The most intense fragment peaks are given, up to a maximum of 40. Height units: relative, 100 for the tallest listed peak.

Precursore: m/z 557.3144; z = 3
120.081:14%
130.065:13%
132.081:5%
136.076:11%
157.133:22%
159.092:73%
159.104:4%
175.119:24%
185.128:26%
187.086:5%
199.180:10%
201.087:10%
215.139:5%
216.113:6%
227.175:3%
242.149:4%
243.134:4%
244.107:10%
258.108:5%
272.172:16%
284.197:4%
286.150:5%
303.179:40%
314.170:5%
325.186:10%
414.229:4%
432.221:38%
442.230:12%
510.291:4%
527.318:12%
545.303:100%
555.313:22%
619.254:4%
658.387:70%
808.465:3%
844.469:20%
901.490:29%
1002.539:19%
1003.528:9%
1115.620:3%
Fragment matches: 157.13: a2+ | 159.09: W immonium | 175.12: y1+ | 185.13: b2+ | 199.18: internal IL-CO | 201.09: internal AE | 215.14: internal LT | 216.11: internal GW-CO | 227.18: internal IL | 242.15: internal AGI | 243.13: internal IE | 244.11: internal GW | 258.11: internal EQ | 284.20: internal GIL | 286.15: y2-NH3+ | 303.18: y2+ | 314.17: b3+ | 414.23: y6-NH3++ | 432.22: y3+ | 442.23: b5+ | 527.32: a6+ | 545.30: y4+ | 555.31: b6+ | 658.39: y5+ | 808.47: b9-H2O+ | 844.47: y6+ | 901.49: y7+ | 1002.54: y8+ | 1115.62: y9+
Sequence: LAEAGILTGWIIEQR
Chance of being right: 99%
Modifications: none | Intensity explained: 86% | Bonds covered: 12 of 14 | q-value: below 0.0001 | Protein match: Formyl transferase N-terminal domain-containing protein (Pden_0090, A1AY63) | Residues: 20-34

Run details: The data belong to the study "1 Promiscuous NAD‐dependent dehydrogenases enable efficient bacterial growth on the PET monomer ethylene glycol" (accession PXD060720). Source organism: Paracoccus denitrificans SD1. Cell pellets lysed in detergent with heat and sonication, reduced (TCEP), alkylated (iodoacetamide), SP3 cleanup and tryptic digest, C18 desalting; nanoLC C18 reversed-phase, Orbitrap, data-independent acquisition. Conditions of this sample: material: cells. Protein digestion was performed with trypsin. The mass spectrometer used was Orbitrap Exploris 480, with HCD as the fragmentation method.